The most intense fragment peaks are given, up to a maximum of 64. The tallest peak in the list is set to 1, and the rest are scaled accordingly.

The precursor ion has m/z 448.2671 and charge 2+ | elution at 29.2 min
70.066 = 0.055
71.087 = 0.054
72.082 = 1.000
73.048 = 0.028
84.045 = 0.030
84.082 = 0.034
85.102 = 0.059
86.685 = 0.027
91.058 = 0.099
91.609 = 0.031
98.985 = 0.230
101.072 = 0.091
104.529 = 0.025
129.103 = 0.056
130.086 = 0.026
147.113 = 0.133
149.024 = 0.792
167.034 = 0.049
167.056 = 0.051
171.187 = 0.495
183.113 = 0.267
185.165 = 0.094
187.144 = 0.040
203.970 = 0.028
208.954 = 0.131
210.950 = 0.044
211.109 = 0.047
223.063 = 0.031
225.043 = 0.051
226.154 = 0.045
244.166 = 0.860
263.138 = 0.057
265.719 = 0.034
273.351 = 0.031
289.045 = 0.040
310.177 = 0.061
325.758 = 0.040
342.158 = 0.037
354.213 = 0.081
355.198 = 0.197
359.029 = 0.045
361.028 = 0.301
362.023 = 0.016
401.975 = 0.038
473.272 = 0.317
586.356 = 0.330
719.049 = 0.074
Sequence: [Gln->pyro-Glu]-QVVLTQPK, probability 0.99
Calculated monoisotopic mass: 894.5175 Da
Explained intensity: 54%
Backbone bonds with an ion: 5 of 7
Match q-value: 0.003
Neutral mass: 894.520 Da
Residues whose order the peaks leave open: Q1-V2, T5-Q6
Peak annotations: 147.113 [y1], 244.166 [y2], 473.272 [y4], 586.356 [y5], 211.109 [b2], 310.177 [b3], 129.103 [y1-H2O], 130.086 [y1-NH3], 226.154 [y2-H2O], 354.213 [y3-H2O], 355.198 [y3-NH3], 84.045 [a1], 183.113 [a2], 70.066 [imm P], 72.082 [imm V], 84.082 [imm K-NH3], 101.072 [imm Q]

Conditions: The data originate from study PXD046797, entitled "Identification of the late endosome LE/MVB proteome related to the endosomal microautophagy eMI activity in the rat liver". The sample analysed here came from Rattus norvegicus. Conditions of this sample: material: liver subcellular fraction; extract: co-immunoprecipitation. Protein cleavage by trypsin.